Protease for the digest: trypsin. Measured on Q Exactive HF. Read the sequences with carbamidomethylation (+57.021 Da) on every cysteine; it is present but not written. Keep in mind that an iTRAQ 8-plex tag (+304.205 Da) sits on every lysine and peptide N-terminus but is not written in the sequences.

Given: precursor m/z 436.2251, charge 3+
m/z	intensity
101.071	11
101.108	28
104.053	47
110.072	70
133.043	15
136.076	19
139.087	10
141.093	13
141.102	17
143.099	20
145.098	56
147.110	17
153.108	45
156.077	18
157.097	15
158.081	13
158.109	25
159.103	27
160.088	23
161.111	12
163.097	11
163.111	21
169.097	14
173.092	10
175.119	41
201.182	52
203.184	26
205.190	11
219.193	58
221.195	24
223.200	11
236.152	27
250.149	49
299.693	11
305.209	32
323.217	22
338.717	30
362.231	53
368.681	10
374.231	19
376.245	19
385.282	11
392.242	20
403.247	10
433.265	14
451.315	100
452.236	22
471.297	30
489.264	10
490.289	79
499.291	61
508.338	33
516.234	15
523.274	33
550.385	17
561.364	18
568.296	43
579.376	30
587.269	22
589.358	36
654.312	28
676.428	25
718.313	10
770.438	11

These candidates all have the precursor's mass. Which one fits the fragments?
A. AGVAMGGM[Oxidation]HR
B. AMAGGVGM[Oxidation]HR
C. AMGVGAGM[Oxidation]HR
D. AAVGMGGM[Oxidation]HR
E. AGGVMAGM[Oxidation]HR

E
Matched b and y ions: 4 for A, 3 for B, 4 for C, 3 for D and 8 for E.

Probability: 0.99
Marked peaks: y(1) at 175.119 | y(4) at 516.234 | y(5) at 587.269 | y(6) at 718.313 | b(1) at 376.245 | b(2) at 433.265 | b(3) at 490.289 | b(4) at 589.358 | y(4)-CH4SO at 452.236 | y(5)-CH4SO at 523.274 | y(6)-CH4SO at 654.312 | a(4) at 561.364 | imm(M) at 104.053 | imm(H) at 110.072 | whole tag at 305.209